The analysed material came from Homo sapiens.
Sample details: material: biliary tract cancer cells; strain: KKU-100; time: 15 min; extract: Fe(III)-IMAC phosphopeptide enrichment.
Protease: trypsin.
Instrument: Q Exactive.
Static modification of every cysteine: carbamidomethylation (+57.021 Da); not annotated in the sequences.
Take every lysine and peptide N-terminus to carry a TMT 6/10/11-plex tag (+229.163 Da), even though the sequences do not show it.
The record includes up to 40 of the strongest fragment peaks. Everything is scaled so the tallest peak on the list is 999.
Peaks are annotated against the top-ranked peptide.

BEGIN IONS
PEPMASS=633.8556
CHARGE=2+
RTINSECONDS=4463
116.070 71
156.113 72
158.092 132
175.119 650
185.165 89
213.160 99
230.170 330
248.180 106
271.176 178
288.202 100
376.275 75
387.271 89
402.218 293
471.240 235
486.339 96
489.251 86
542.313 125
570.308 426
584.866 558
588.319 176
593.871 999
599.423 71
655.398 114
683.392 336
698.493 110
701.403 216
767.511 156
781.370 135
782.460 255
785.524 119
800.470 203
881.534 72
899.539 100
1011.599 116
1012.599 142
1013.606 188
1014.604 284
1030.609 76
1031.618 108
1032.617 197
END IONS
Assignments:
175.119 → y1
288.202 → y2
387.271 → y3
486.339 → y4
599.423 → y5
698.493 → y6
402.218 → b2
781.370 → b5
158.092 → y1-NH3
271.176 → y2-NH3
767.511 → y7-H3PO4
471.240 → b3-H3PO4
570.308 → b4-H3PO4
683.392 → b5-H3PO4
782.460 → b6-H3PO4
881.534 → b7-H3PO4
584.866 → prec-H3PO4^2
185.165 → internal VI-CO
213.160 → internal VI
230.170 → whole tag
Putative peptide: GDS(ph)VIVVLR
Probability correct: 99%
Formula: C50[13C]4H97N13[15N]O18P
Calculated mass: 1265.6947 Da
Precursor mass error: +1.5 ppm
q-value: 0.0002
Protein match: Small nuclear ribonucleoprotein Sm D2 (SNRPD2, P62316)
Measured neutral mass: 1265.697 Da